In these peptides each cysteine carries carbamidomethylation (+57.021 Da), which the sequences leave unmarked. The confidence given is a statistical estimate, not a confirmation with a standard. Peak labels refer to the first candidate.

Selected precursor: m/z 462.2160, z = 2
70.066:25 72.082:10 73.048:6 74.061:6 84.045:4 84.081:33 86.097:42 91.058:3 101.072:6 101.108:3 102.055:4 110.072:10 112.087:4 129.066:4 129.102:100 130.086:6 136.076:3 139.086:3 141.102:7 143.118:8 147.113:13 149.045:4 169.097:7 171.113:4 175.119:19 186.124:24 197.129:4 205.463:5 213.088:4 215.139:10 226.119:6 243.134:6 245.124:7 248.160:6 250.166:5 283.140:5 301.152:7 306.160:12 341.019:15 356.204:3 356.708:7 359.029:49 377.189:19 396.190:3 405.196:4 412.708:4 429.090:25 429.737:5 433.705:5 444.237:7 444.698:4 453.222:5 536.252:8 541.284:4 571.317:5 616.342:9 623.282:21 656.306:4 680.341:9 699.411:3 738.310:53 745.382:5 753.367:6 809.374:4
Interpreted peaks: 175.119: y1 +R | 306.160: y2 +M | 536.252: y4 +TE | 623.282: y5 +S | 738.310: y6 +D | 433.705: y7^2 +K | 186.124: b2 +GK | 301.152: b3 +D | 169.097: b2-NH3 | 283.140: b3-H2O | 74.061: immonium T | 84.045: immonium E-H2O | 84.081: immonium K-NH3 | 101.108: immonium K | 102.055: immonium E | 112.087: immonium R-NH3
Hits:
1. GKDSTEMR (prob. 99%)
Modified residues: none | Elemental formula: C35H62N12O15S | Share of listed intensity explained: 30% | Bonds covered: 6 of 7 | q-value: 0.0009 | Protein match: Importin subunit alpha-1 (KPNA2, P52292) | Position in protein: 21-28 | Species: Homo sapiens | Residues whose order the peaks leave open: T5-E6

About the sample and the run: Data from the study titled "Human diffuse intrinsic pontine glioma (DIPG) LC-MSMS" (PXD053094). Sampled organism(s): Homo sapiens. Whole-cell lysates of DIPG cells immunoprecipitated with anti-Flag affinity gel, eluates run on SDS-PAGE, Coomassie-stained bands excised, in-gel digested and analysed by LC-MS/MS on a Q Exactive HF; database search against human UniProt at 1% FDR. Experimental condition: material: anti-Flag immunoprecipitate from whole-cell lysate; extract: Flag affinity pull-down, SDS-PAGE gel bands. The peptides result from digestion with trypsin. The mass spectrometer used was Q Exactive HF, with HCD as the fragmentation method.